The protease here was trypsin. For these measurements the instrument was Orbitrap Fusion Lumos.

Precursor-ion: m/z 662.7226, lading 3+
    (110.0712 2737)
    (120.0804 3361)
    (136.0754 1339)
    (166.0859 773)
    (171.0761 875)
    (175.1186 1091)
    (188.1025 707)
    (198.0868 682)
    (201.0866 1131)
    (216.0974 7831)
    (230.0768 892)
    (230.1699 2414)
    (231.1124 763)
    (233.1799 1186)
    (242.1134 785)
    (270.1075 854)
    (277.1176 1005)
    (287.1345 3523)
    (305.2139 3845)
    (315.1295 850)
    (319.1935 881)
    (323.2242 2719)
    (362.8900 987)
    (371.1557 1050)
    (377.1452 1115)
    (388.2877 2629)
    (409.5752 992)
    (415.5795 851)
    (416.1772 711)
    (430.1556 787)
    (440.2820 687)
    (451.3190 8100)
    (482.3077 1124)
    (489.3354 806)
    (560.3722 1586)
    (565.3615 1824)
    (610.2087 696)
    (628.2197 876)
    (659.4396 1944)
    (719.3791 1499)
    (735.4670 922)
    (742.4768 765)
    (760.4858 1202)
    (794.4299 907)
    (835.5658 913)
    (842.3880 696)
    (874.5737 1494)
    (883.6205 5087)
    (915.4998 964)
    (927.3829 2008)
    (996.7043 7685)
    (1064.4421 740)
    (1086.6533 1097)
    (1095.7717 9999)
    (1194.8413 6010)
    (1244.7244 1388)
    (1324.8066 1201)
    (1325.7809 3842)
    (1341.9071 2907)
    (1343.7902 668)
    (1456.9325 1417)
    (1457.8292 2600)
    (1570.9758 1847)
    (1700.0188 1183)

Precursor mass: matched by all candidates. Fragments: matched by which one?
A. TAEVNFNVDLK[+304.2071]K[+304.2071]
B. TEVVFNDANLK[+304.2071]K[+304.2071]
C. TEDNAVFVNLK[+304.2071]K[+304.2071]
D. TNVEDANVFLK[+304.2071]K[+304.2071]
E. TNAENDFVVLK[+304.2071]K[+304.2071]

Choice E (TNAENDFVVLK[+304.2071]K[+304.2071]).

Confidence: very strong, 99%
Annotation:
y1 +K[+304.2071]	451.32
y2 +K[+304.2071]	883.62
y3 +L	996.70
y4 +V	1095.77
y5 +V	1194.84
y6 +F	1341.91
y7 +D	1456.93
y8 +N	1570.98
y9 +E	1700.02
b2 +TN	216.10
b3 +A	287.13
b4 +E	416.18
b2-H2O	198.09
b3-NH3	270.11
b6-NH3	628.22
a2	188.10
AE internal	201.09
ND internal	230.08
NAE internal	315.13
NDF internal	377.15
AEND internal	430.16
imm(F)	120.08
tag ion	305.21